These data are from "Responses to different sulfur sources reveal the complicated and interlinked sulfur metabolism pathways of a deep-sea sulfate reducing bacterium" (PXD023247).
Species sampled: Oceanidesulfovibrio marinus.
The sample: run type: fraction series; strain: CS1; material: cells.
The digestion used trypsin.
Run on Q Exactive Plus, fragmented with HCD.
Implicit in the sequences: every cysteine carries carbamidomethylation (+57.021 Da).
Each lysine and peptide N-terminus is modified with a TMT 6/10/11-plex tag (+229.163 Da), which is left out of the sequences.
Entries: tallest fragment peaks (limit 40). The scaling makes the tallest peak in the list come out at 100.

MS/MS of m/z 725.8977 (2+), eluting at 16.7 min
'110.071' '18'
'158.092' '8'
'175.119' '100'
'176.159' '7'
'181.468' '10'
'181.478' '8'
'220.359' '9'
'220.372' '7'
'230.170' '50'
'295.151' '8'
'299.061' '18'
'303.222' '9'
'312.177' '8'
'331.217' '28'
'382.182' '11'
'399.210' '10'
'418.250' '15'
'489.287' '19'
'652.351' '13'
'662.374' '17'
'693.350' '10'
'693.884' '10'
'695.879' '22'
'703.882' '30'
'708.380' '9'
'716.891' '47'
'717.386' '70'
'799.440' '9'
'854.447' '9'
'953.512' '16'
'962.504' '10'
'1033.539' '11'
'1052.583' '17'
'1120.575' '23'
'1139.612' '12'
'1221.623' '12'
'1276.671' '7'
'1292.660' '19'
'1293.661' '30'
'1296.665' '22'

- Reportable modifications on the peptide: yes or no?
  No, none to report.

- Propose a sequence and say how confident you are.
  TSAYTTVVSHR - 0.99

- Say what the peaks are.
  175.119,y1
717.386,precursor-NH3^2
230.170,cleaved tag
716.891,precursor-H2O^2
331.217,b1
1120.575,y10
489.287,b3
110.071,immonium H
1052.583,b8
953.512,b7
418.250,b2
652.351,b4
1139.612,b9
382.182,y3-NH3
1033.539,y9
399.210,y3
962.504,y8
303.222,a1
799.440,y7
854.447,b6
295.151,y2-NH3
312.177,y2
158.092,y1-NH3
1276.671,b10

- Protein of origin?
  Enolase (eno, A0A6P1ZJP1), residues 356 to 366.

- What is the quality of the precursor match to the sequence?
  Referenced to the computed m/z of 725.8962, the error is +2.0 ppm.